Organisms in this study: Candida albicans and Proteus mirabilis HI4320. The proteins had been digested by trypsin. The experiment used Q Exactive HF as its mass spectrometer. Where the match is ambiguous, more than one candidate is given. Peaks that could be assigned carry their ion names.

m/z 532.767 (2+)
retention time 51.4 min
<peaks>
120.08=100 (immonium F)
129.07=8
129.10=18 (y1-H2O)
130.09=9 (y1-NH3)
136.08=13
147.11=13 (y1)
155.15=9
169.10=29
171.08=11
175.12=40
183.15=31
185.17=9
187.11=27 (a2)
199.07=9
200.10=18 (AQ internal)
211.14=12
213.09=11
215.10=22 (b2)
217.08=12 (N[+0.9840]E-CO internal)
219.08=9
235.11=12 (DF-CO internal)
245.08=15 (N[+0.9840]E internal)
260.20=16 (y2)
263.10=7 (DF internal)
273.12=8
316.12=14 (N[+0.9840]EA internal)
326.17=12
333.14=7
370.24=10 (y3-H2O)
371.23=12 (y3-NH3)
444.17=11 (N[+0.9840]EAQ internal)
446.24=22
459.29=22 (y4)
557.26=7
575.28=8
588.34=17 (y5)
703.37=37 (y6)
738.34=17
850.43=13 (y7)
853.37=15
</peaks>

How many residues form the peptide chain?
Length: 9 residues.

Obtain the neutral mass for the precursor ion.
With 1.00728 as the proton mass, (m/z − 1.00728) × 2 = 1063.519 Da.

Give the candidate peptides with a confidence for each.
VDFN[+0.9840]EAQLK
Certainty: 99%

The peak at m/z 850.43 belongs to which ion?
mz=850.43; ion=y7; description=the last 7 residues (FNEAQLK), charge 1+

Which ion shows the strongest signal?
At m/z 120.08 the ion is immonium F, which denotes the immonium ion of phenylalanine.

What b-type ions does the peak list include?
b2.